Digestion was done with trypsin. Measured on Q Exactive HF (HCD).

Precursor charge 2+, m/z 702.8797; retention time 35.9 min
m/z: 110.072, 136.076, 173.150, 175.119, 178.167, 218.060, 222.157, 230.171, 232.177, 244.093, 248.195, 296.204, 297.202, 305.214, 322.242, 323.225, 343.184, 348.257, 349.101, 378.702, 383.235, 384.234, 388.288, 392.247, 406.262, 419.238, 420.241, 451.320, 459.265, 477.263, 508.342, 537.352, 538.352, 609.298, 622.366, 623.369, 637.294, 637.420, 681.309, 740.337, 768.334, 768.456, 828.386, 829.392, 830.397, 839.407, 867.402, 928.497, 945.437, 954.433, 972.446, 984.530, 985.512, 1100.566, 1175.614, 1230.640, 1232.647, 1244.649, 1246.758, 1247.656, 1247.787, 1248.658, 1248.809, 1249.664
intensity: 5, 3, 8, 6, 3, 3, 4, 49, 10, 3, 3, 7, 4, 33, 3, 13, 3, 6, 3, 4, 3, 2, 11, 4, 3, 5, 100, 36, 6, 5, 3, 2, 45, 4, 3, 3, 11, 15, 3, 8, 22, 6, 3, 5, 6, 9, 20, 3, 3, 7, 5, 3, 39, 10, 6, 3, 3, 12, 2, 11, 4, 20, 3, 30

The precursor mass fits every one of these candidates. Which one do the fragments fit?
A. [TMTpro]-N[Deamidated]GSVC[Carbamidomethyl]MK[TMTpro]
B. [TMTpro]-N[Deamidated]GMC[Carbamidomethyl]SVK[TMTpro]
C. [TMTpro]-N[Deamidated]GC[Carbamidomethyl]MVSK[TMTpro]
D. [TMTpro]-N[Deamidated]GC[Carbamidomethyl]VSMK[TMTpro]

Answer C: [TMTpro]-N[Deamidated]GC[Carbamidomethyl]MVSK[TMTpro]. Tally of matched b and y ions: 6 for A, 8 for B, 12 for C and 8 for D.

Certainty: very high, 99%
Peak identities:
420.24,b1
538.35,y2
985.51,y6
451.32,y1
305.21,tag ion
768.33,b4
867.40,b5
637.42,y3
637.29,b3
839.41,a5
740.34,a4
954.43,b6
768.46,y4
477.26,b2
609.30,a3
392.25,a1
928.50,y5
218.06,internal GC[Carbamidomethyl]
349.10,internal GC[Carbamidomethyl]M